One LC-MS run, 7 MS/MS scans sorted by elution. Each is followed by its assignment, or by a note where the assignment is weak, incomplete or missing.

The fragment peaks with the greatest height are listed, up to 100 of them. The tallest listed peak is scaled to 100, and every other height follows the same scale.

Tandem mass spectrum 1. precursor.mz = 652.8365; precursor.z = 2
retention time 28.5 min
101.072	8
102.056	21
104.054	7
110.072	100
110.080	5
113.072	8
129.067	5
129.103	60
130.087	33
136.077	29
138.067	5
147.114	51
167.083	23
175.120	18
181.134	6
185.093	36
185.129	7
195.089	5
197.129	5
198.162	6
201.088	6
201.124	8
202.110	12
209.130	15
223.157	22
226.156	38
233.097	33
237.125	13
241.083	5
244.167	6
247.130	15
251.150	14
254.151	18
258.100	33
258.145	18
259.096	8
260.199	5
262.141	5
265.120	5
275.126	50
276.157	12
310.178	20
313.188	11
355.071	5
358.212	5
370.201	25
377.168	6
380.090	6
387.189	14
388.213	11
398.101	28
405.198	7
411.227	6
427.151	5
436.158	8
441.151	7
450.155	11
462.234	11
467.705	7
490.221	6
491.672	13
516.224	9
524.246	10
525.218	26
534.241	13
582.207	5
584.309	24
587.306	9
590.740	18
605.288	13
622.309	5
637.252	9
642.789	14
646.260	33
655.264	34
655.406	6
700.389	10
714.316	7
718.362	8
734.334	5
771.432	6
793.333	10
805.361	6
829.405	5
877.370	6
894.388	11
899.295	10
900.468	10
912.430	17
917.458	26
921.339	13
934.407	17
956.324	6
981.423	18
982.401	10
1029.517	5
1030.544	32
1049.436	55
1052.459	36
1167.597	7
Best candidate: HHIAQLAEEEK
Confidence: very strong, 99%
Mods: none
From protein: NAD(P)H quinone oxidoreductase PST3 (PST3, A0A1D8PT02)
Protein positions: 14-24
Peak labels: 110.072 immonium H, 129.103 y1-H2O, 147.114 y1, 275.126 b2, 130.087 y1-NH3, 1030.544 y9, 917.458 y8, 370.201 b3-H2O, 584.309 y10²⁺, 102.056 immonium E, 258.145 y2-H2O, 247.130 a2, 387.189 y3-H2O, 534.241 y4, 605.288 y5, 276.157 y2, 313.188 int. IAQ, 388.213 b3, 700.389 b6, 900.468 b8, 587.306 b5, 516.224 y4-H2O, 101.072 immonium Q, 718.362 y6, 1167.597 y10, 405.198 y3, 771.432 b7, 829.405 y7-NH3, 1029.517 b9

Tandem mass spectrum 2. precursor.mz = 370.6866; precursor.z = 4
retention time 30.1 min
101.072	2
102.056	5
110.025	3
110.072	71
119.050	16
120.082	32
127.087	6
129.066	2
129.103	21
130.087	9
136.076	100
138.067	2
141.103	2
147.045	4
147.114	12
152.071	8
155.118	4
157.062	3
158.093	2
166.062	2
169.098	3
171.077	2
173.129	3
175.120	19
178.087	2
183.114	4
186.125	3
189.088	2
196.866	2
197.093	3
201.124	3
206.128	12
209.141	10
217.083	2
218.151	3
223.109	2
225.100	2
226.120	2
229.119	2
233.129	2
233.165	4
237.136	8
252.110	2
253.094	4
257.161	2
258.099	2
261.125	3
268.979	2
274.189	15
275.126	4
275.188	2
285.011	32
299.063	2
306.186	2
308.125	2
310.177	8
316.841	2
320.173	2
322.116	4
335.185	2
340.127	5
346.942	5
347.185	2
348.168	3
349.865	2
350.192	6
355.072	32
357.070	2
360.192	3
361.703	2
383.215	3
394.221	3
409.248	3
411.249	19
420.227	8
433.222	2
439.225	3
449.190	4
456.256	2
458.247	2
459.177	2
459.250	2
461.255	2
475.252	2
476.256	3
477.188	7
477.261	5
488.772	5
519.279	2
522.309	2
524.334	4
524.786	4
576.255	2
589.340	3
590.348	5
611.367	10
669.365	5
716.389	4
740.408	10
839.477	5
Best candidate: YSDHHVESLHVR at M+1
Confidence: very strong, 99%
Mods: none
From protein: Mannosyl-oligosaccharide glucosidase (CAALFM_C303410CA, Q5AED0)
Protein positions: 642-653
Peak labels: 136.076 immonium Y, 110.072 immonium H, 175.120 y1, 411.249 y3, 274.189 y2, 206.128 y3²⁺, 209.141 int. HV-CO, 611.367 y5, 740.408 y6, 237.136 int. HV, 477.188 int. SDHH, 102.056 immonium E, 488.772 y8²⁺, 340.127 int. SDH, 839.477 y7, 253.094 int. DH, 524.334 y4, 183.114 int. SL-H2O, 322.116 int. SDH-H2O, 275.126 int. HH, 201.124 int. SL, 394.221 y3-NH3, 173.129 int. SL-CO, 439.225 y11³⁺, 225.100 int. DH-CO, 158.093 y1-NH3, 223.109 a2, 306.186 y5²⁺, 257.161 y2-NH3, 217.083 int. ES, 229.119 int. VE, 361.703 y6-H2O²⁺, 189.088 int. ES-CO

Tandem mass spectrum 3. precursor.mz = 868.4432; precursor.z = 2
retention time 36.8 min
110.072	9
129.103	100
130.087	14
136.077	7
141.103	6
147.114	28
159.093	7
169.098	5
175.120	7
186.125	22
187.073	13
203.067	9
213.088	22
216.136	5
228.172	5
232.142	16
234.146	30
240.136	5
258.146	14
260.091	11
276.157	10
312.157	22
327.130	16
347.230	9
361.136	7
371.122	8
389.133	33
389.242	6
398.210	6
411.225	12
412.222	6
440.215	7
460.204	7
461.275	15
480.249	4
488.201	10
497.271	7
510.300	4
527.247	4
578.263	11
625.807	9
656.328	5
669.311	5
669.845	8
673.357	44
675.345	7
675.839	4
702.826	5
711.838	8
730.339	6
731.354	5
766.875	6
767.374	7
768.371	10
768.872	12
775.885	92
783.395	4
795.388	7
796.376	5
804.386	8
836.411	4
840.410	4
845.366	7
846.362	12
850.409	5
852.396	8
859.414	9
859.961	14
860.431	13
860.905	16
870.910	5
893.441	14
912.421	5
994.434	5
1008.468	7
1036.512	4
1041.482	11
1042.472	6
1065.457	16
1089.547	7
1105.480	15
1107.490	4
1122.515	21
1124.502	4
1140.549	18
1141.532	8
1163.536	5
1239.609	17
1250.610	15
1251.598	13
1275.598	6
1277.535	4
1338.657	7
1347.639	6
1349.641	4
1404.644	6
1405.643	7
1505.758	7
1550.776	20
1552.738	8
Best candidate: GKPDVVVEKDEEIEK and a sodium ion in place of a proton (+21.982 Da), position not fixed by the fragments
Confidence: strong, 90%
From protein: Acetyl-CoA acetyltransferase (ERG10, A0A1D8PH52)
Protein positions: 211-225
Peak labels: 129.103 y1-H2O, 775.885 y13²⁺, 147.114 y1, 186.125 b2, 312.157 int. PDV, 1122.515 y9-H2O, 1550.776 y13, 1140.549 y9, 1239.609 y10, 258.146 y2-H2O, 130.087 y1-NH3, 411.225 int. PDVV, 1041.482 y8, 276.157 y2, 669.845 y11²⁺, 795.388 b14²⁺, 1089.547 b10, 497.271 b5, 767.374 y13-NH3²⁺, 1338.657 y11, 766.875 y13-H2O²⁺, 389.242 y3, 1347.639 b12, 398.210 b4, 169.098 b2-NH3, 912.421 y7, 480.249 b5-NH3

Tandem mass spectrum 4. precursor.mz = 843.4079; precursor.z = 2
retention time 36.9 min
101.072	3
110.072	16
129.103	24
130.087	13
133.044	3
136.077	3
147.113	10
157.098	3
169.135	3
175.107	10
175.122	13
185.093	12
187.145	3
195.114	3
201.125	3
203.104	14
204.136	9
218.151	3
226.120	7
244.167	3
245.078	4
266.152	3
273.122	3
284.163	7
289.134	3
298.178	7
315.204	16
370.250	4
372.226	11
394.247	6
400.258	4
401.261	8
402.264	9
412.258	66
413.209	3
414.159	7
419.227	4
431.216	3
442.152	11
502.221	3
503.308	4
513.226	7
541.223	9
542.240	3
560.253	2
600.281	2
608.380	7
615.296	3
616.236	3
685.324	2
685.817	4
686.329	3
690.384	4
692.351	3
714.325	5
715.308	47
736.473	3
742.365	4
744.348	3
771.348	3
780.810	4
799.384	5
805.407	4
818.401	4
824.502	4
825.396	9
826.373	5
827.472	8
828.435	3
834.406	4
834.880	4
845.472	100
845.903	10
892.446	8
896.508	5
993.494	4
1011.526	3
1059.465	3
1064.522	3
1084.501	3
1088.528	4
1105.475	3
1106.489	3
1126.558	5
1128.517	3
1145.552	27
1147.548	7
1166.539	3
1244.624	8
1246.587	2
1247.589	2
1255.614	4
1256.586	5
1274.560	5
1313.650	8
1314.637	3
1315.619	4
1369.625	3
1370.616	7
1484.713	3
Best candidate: TTLDEN(deam)DC(cam)KPVPPAK
Confidence: very strong, 99%
Mods: deamidation on N6 and carbamidomethylation on C8
From protein: Succinate dehydrogenase [ubiquinone] flavoprotein subunit, mitochondrial (SDH12, Q5A1E8)
Protein positions: 624-638
Peak labels: 412.258 y4, 129.103 y1-H2O, 315.204 y3, 203.104 b2, 130.087 y1-NH3, 185.093 b2-H2O, 175.107 a2, 147.113 y1, 298.178 b3-H2O, 608.380 y6, 1370.616 y12, 394.247 y4-H2O, 1126.558 y10, 896.508 y8, 1274.560 b11, 742.365 y13²⁺, 834.406 precursor-H2O²⁺, 1255.614 y11, 685.817 y12²⁺, 431.216 b4, 201.125 y2-NH3, 266.152 int. PPA, 542.240 b5-H2O, 133.044 immonium C(cam), 1011.526 y9, 736.473 y7, 413.209 b4-H2O, 218.151 y2, 560.253 b5

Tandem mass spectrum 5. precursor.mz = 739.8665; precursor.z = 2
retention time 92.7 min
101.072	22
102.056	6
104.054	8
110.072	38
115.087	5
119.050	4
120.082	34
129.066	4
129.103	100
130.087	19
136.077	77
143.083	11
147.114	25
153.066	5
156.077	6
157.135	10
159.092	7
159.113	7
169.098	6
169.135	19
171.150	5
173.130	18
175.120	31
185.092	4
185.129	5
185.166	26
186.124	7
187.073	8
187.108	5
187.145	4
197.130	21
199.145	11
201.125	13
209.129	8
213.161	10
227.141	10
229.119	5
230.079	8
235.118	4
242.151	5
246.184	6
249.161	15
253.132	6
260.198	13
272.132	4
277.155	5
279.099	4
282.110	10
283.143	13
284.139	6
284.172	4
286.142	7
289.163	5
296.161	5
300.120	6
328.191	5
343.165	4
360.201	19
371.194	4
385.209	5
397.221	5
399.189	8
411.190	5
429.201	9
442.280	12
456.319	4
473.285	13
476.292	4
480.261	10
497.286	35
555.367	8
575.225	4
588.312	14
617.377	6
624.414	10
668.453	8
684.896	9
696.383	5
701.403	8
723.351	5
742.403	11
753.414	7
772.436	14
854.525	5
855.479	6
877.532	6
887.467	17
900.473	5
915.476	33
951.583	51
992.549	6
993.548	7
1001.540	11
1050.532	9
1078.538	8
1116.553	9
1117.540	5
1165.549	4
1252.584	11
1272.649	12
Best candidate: DSPVYPVMLDANR at M+2
Confidence: strong, 85%
Mods: none
Peak labels: 136.077 immonium Y, 915.476 y8, 175.120 y1, 360.201 y3, 588.312 y5, 282.110 b3-H2O, 399.189 b4, 1078.538 y9, 104.054 immonium M, 300.120 b3, 289.163 y2, 371.194 a4

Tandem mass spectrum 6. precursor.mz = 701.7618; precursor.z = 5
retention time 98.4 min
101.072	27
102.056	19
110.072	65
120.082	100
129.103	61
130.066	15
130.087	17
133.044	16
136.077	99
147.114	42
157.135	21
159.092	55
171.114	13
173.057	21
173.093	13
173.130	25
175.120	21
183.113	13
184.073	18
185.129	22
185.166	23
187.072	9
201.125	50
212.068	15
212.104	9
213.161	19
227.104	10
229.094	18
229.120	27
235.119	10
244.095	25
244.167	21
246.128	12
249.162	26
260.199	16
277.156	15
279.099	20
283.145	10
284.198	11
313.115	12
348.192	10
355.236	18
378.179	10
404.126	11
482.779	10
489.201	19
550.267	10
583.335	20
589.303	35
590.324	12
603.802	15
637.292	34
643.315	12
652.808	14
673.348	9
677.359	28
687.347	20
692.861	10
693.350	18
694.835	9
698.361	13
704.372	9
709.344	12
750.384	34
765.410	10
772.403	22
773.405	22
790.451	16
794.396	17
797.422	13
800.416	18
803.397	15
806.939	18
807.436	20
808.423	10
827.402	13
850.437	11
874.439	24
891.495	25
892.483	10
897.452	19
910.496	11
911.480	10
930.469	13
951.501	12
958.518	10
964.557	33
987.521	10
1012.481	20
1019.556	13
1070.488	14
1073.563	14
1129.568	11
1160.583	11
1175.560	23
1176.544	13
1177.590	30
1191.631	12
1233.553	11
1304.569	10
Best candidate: KLHEALDSVHNEIGVGEQPHHVFQYFETLK at M+3
Confidence: strong, 90%
Mods: none
From protein: Uncharacterized protein (CAALFM_C112250CA, Q5A3N2)
Protein positions: 182-211
Peak labels: 120.082 immonium F, 136.077 immonium Y, 110.072 immonium H, 129.103 y1-H2O, 147.114 y1, 1177.590 y20-H2O²⁺, 101.072 immonium Q, 773.405 y12²⁺, 772.403 b14²⁺, 687.347 b12²⁺, 807.436 b7, 102.056 immonium E, 800.416 y6, 130.087 y1-NH3, 260.199 y2, 930.469 y15²⁺, 1129.568 y19²⁺, 850.437 b16²⁺

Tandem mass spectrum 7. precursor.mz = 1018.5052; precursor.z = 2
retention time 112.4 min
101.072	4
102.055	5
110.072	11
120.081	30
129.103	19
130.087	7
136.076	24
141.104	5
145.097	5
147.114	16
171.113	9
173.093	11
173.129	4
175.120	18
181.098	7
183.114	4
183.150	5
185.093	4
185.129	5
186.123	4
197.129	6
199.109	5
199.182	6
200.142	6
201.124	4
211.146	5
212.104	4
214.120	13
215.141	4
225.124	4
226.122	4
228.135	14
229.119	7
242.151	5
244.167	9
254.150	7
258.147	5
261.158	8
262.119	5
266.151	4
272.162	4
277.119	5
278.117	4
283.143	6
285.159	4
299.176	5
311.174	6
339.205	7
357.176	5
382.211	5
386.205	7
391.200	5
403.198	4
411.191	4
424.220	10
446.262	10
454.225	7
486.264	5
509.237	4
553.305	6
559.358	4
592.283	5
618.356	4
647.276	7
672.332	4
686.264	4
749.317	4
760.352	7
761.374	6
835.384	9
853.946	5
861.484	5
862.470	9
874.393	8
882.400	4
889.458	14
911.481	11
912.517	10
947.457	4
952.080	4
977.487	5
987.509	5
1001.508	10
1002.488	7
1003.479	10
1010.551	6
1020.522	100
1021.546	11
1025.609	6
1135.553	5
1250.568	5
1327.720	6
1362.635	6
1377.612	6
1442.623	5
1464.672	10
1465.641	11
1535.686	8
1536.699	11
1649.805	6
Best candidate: TAVNLASQDFLN(deam)LNENDR at M+1
Confidence: moderate, 80%
Close rivals: TAVNLASQDFLNLNENDR at M+2 (very weak, 5%)
Deamidation and a 13C precursor both add about 1 Da.
From protein: serine C-palmitoyltransferase (CAALFM_CR08640CA, Q5A325)
Protein positions: 155-172
Peak labels, taking the likeliest candidate: 120.081 immonium F, 175.120 y1, 1465.641 y12, 173.093 b2, 1536.699 y13, 244.167 a3, 386.205 b4, 760.352 y6, 647.276 y5, 254.150 b3-H2O, 553.305 b6-NH3, 1649.805 y14, 145.097 a2, 102.055 immonium E, 1135.553 y9, 1250.568 y10, 882.400 y15²⁺, 272.162 b3, 101.072 immonium Q

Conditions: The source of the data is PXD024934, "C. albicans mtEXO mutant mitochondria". The sample was sourced from Candida albicans. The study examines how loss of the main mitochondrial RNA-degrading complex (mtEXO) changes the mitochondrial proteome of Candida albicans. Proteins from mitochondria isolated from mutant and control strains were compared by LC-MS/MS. Isolated mitochondria; filter-aided sample preparation with trypsin digestion on 30 kDa spin filters; LC-MS/MS on an LTQ Orbitrap Elite. Peptides were produced with trypsin as the protease. These are HCD spectra acquired on LTQ Orbitrap Elite.